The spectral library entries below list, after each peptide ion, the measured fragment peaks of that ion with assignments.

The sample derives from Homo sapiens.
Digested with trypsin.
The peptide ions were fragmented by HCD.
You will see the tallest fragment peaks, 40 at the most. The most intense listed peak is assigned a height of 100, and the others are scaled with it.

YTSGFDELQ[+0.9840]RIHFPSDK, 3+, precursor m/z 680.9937
119.050 = 4 / 120.081 = 35 Imm-F / 129.102 = 9 y1-H2O / 130.086 = 6 y1-NH3 / 136.076 = 100 Imm-Y
147.113 = 8 y1 / 186.088 = 4 / 192.102 = 47 / 192.693 = 9 / 192.702 = 4
202.087 = 5 / 228.135 = 6 / 237.123 = 49 a2 / 245.077 = 4 internal-DE / 247.108 = 13 b2-H2O
262.140 = 5 y2 / 265.118 = 18 b2 / 334.140 = 7 b3-H2O / 407.155 = 5 internal-SGFD / 446.225 = 42 y4
536.201 = 5 / 593.294 = 16 y5 / 600.299 = 40 / 721.867 = 6 / 730.353 = 15 y6
734.859 = 7 y12-NH3(2+) / 743.368 = 5 y12(2+) / 823.914 = 7 / 837.410 = 5 / 843.438 = 13 y7
867.429 = 22 / 880.415 = 8 y15-NH3(2+) / 888.929 = 5 y15(2+) / 889.431 = 6 y15(2+) M+1 / 917.957 = 7
918.456 = 9 / 1005.484 = 5 / 1102.537 = 17 / 1199.585 = 10 / 1288.635 = 5
Estimated confidence: 98%

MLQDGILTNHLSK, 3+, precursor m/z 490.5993
120.081 = 18 / 129.103 = 13 y1-H2O / 136.076 = 4 / 147.113 = 7 y1 / 172.116 = 14
185.166 = 8 / 217.138 = 100 a2 / 234.146 = 9 y2 / 242.151 = 10 internal-LQ / 245.133 = 31 b2
288.659 = 7 / 369.177 = 7 / 397.171 = 6 / 397.933 = 4 / 402.248 = 10
406.736 = 11 y7(2+) / 420.221 = 12 / 474.601 = 8 / 477.243 = 68 / 549.302 = 19 y10(2+)
576.313 = 28 / 581.320 = 7 / 595.818 = 10 / 598.333 = 11 y5 / 604.328 = 32 y11-H2O(2+)
604.822 = 73 y11-NH3(2+) / 613.332 = 59 y11(2+) / 652.354 = 7 / 655.884 = 7 / 669.873 = 50 y12(2+)
678.360 = 4 / 679.364 = 14 / 699.379 = 29 y6 / 777.430 = 13 / 778.430 = 32
812.467 = 35 y7 / 890.518 = 14 / 891.512 = 23 / 982.575 = 7 y9 / 1097.595 = 8 y10
Estimated confidence: 99%

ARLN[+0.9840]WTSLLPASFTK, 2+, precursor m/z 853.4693
120.081 = 8 Imm-F / 129.103 = 9 y1-H2O / 130.087 = 8 y1-NH3 / 147.113 = 13 y1 / 169.098 = 6 internal-PA
211.120 = 5 b2-NH3 / 230.150 = 6 y2-H2O / 238.119 = 10 internal-PAS-H2O / 248.161 = 28 y2 / 256.130 = 9 internal-PAS
385.188 = 5 / 395.229 = 12 y3 / 403.199 = 4 internal-PASF / 456.257 = 29 b4 / 463.250 = 4 b8-H2O(2+)
482.262 = 16 y4 / 486.237 = 5 / 504.247 = 5 internal-PASFT / 528.799 = 5 b9(2+) / 632.340 = 8 y6-H2O
642.339 = 4 b5 / 650.352 = 74 y6 / 763.437 = 11 y7 / 768.431 = 11 / 830.419 = 7 b7
831.445 = 4 / 844.463 = 23 precursor-H2O(2+) / 915.502 = 6 a8 / 931.486 = 5 / 943.502 = 32 b8
1028.592 = 21 a9 / 1056.587 = 100 b9 / 1196.686 = 5 a11 / 1224.683 = 13 b11 / 1250.683 = 14 y11
1293.697 = 8 b12-H2O / 1311.712 = 14 b12 / 1430.780 = 11 a13 / 1458.780 = 18 b13 / 1559.823 = 9 b14
Estimated confidence: 99%